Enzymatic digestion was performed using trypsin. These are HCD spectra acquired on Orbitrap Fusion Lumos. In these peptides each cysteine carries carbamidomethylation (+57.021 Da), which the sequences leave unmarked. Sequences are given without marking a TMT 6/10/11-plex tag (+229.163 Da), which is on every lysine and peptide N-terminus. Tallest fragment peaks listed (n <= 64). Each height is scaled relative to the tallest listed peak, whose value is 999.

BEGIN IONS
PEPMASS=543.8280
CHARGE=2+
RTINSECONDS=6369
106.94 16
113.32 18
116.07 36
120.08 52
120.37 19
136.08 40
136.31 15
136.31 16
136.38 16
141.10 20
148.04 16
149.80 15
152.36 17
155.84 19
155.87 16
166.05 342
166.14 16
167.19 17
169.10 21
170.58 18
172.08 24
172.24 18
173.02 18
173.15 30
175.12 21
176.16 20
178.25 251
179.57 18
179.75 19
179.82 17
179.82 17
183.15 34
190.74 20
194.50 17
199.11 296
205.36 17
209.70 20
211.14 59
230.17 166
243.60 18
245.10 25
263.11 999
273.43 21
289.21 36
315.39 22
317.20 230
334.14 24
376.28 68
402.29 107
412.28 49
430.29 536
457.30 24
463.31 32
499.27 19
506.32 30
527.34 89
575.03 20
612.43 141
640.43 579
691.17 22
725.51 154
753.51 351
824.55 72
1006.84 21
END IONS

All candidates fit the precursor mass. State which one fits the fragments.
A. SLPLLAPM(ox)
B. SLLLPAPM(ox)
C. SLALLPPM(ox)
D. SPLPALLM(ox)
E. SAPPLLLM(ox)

Chosen: A (SLPLLAPM(ox)).

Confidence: 99%
Fragment assignments: [(263.11, "y2"), (640.43, "b4"), (430.29, "b2"), (753.51, "b5"), (166.05, "y1"), (199.11, "y2-CH4SO"), (317.20, "b1"), (230.17, "tag ion"), (725.51, "a5"), (612.43, "a4"), (402.29, "a2"), (527.34, "b3"), (824.55, "b6"), (211.14, "int LP"), (412.28, "b2-H2O"), (289.21, "a1"), (183.15, "int LP-CO"), (245.10, "y2-H2O"), (334.14, "y3"), (169.10, "int AP"), (141.10, "int AP-CO"), (148.04, "y1-H2O")]